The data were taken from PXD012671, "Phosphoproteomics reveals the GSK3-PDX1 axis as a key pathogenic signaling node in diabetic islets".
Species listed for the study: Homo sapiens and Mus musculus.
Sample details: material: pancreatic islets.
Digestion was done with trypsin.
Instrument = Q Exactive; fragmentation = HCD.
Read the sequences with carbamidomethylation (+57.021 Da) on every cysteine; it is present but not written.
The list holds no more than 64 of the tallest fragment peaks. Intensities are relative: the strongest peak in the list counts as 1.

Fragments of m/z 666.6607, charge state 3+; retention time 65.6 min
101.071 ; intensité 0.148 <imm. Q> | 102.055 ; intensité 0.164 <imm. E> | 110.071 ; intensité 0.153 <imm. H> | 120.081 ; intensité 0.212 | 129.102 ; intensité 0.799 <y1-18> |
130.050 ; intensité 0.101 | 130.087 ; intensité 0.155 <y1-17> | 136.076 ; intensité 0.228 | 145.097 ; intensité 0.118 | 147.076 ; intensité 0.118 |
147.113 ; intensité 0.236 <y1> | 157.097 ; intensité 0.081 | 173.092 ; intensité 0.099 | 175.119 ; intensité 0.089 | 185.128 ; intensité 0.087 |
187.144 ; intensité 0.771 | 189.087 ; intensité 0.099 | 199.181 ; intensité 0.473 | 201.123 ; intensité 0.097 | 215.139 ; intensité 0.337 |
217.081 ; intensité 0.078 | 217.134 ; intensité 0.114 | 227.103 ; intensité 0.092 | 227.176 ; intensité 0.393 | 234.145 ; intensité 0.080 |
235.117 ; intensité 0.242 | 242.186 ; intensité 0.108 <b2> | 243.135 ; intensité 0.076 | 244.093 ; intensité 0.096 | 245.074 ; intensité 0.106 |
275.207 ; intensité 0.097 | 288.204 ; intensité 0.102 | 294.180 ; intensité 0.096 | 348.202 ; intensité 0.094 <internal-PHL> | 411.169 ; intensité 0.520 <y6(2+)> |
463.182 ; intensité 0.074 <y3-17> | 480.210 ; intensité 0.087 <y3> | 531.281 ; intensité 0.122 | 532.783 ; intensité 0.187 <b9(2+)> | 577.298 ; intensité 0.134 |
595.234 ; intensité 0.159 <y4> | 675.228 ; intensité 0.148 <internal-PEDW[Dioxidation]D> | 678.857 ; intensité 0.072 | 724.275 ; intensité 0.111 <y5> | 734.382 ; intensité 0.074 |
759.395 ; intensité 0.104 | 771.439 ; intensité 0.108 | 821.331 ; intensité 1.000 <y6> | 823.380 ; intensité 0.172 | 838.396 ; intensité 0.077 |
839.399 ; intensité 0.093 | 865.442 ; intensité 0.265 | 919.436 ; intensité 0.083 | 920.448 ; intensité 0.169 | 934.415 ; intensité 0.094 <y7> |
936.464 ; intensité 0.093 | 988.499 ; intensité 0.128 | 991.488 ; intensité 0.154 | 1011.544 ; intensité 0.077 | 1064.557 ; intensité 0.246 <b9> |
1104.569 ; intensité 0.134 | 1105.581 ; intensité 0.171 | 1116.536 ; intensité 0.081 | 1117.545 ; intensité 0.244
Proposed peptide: IKPHLMSQELPEDW[Dioxidation]DK
Conf.: weak
Observed mass: 1996.960 Da